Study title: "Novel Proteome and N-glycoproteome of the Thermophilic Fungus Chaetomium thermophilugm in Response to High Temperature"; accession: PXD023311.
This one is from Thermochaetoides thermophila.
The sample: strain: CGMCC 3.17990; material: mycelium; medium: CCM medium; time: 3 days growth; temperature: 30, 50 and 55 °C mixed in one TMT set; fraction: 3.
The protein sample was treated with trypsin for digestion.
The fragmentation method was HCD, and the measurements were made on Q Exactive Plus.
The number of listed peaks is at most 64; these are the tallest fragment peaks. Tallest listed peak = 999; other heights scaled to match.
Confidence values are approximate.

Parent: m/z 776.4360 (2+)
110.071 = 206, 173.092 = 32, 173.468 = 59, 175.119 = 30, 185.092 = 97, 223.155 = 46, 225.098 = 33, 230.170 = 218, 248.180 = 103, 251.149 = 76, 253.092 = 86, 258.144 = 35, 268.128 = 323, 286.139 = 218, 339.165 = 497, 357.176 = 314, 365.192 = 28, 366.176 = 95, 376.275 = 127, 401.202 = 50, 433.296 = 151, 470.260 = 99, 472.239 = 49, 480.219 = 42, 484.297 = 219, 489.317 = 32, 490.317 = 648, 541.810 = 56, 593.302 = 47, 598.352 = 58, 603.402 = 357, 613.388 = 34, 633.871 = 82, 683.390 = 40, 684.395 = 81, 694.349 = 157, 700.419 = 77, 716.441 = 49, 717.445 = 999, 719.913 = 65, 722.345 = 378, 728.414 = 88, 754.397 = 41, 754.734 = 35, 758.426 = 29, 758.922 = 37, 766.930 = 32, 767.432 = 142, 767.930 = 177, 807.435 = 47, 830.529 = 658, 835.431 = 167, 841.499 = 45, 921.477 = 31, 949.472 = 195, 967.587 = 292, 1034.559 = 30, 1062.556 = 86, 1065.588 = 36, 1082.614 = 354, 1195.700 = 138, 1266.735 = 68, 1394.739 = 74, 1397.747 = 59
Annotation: 376.28 is y1, 433.30 is y2, 490.32 is y3, 603.40 is y4, 717.45 is y5, 830.53 is y6, 967.59 is y7, 484.30 is y7(2+), 1082.61 is y8, 541.81 is y8(2+), 1195.70 is y9, 598.35 is y9(2+), 1266.74 is y10, 633.87 is y10(2+), 684.40 is y11(2+), 719.91 is y12(2+), 185.09 is b2, 286.14 is b3, 357.18 is b4, 470.26 is b5, 722.35 is b7, 835.43 is b8, 949.47 is b9, 1062.56 is b10, 700.42 is y5-17, 1065.59 is y8-17, 268.13 is b3-18, 339.17 is b4-18, 258.14 is a3, 694.35 is a7, 807.44 is a8, 921.48 is a9, 1034.56 is a10, 767.43 is precursor-18(2+), 767.93 is precursor-17(2+), 173.09 is int AT, 223.16 is int HL-28, 225.10 is int DH-28, 251.15 is int HL, 253.09 is int DH, 365.19 is int HLN, 366.18 is int LDH, 401.20 is int TALD, 480.22 is int DHLN, 110.07 is imm(H), 230.17 is tag ion
Sequences that fit: {"[Acetyl]-AATALDHLNLGGK[TMT6plex]": "very high"}
Mods: acetylation on the N-terminus and a TMT 6/10/11-plex tag on K13 | Elemental formula: C65[13C]4H115N18[15N]O21 | Theoretical neutral mass: 1550.8619 Da | Precursor mass error: -2.9 ppm | Intensity explained: 90% | Bonds covered: 12 of 12 | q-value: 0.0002 | Organism: Chaetomium thermophilum | Measured neutral mass: 1550.857 Da